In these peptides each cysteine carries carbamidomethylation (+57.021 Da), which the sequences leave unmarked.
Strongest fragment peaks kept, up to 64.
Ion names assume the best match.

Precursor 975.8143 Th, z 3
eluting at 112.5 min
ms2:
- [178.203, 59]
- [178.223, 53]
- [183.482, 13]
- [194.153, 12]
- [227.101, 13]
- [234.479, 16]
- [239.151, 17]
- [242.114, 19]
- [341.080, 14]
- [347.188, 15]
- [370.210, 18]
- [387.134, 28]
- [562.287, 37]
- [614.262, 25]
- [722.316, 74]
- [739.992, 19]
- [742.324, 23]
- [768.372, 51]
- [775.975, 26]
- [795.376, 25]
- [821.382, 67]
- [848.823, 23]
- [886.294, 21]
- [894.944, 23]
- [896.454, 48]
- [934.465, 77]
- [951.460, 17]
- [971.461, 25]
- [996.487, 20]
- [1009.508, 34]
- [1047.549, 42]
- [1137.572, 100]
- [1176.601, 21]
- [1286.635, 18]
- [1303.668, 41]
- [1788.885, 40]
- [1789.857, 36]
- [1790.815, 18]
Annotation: 227.101 int(PE), 242.114 b2+, 347.188 y3+, 370.210 b3+, 387.134 int(PEC), 562.287 y5+, 614.262 int(PECVQ), 722.316 y6+, 742.324 int(PECVQQ), 795.376 b7+, 821.382 y7+, 894.944 y15++, 934.465 y8+, 996.487 b17++, 1009.508 b9+, 1047.549 y9+, 1137.572 b10+, 1286.635 y11-NH3+, 1303.668 y11+, 1788.885 y15+
Ranked matches:
* (+42.01)-AQKPPACTLQPECVQQLLVCSQEAK (0.98)
Mods: acetylation on the N-terminus
Formula: C123H205N35O41S3
Monoisotopic mass: 2924.4194 Da
Precursor mass error: +0.6 ppm
Measured neutral mass: 2924.421 Da
Residues whose order the peaks leave open: A1-Q2, P4-C7, T8-L9, P11-V14, S21-Q22, E23-K25

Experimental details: The sample analysed here came from Macaca mulatta. The sample: material: depleted plasma; health: cortical injury of primary motor cortex; time: 14 days after injury (before second infusion). Digestion: trypsin. The instrument was Orbitrap Fusion Lumos, and the fragmentation method was HCD.